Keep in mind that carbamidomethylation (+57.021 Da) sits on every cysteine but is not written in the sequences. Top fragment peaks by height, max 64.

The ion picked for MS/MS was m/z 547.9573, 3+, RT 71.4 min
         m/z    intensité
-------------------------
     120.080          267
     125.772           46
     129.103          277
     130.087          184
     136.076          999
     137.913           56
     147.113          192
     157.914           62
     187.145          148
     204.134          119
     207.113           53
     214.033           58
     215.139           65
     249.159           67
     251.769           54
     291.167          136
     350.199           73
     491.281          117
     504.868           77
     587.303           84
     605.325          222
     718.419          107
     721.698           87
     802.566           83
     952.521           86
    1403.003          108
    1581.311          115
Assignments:
* 147.113 = y(1) +K
* 204.134 = y(2) +G
* 291.167 = y(3) +S
* 491.281 = y(5) +SL
* 605.325 = y(6) +N
* 718.419 = y(7) +L
* 952.521 = y(9) +AY
* 215.139 = b(2) +TL
* 129.103 = y(1)-H2O
* 130.087 = y(1)-NH3
* 187.145 = a(2)
* 136.076 = imm. Y
Candidates:
* TLM[Oxidation]SVAAAYLNSLSGK: secure, 99%
Molecular formula: C71H120N18O24S; Calculated mass: 1640.8444 Da; Explained intensity: 67%; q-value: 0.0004

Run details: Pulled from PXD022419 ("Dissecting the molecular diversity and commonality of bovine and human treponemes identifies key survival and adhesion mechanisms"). Experimental condition: material: cell pellet. Proteins were proteolysed with trypsin. The instrument used was Q Exactive.